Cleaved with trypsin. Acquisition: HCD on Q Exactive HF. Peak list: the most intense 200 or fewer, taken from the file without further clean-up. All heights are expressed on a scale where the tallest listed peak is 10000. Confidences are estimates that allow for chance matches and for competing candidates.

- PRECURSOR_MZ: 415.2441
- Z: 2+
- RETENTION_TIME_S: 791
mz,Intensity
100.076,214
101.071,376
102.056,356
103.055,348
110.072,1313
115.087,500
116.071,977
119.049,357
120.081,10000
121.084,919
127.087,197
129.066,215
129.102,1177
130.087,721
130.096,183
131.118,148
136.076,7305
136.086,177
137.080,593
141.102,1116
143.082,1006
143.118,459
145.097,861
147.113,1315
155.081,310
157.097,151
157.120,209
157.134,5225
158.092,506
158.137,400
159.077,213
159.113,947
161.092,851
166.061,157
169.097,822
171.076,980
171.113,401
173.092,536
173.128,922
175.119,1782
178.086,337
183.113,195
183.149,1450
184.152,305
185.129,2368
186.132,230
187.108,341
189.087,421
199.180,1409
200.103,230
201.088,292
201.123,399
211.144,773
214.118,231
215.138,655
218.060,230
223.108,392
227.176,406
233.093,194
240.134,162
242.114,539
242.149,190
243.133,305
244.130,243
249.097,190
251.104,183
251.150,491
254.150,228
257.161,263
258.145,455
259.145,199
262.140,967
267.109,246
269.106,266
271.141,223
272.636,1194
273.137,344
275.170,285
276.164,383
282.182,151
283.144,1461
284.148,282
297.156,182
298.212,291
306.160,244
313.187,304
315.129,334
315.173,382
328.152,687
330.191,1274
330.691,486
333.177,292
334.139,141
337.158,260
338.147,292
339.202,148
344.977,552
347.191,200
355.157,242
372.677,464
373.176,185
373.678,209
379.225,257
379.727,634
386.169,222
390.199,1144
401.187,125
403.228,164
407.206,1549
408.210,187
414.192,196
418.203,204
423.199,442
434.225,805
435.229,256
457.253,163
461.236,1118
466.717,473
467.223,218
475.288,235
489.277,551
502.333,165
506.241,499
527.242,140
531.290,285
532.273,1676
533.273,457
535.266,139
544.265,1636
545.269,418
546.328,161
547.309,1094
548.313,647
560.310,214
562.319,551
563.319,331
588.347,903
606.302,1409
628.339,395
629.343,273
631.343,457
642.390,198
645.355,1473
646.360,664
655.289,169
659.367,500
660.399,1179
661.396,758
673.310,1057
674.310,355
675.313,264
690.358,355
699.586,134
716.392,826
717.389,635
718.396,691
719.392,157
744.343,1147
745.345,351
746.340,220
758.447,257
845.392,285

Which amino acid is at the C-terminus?
K, that is, lysine.

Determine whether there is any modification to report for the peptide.
None to report.

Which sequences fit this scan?
ALLAAGADK
Probability correct: 99%
Could also be: none found

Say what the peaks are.
mz,ion
129.10,y1-H2O
130.09,y1-NH3
147.11,y1
157.13,a2
158.14,a2 13C
185.13,b2
186.13,b2 13C
200.10,internal AAG
244.13,y2-H2O
262.14,y2
271.14,internal AAGA
298.21,b3
313.19,internal LAAG
315.13,internal AGAD
333.18,y3
379.73,y8^2+
390.20,y4
461.24,y5
532.27,y6
533.27,y6 13C
645.36,y7
646.36,y7 13C
758.45,y8
Probable second peptide in the scan: FYSTAEHMTR, charge 3, m/z 414.86; its peaks: y1 175.12, y2 276.16, y3 407.21, y4 544.27, y5 673.31, y6 744.34, y7 845.39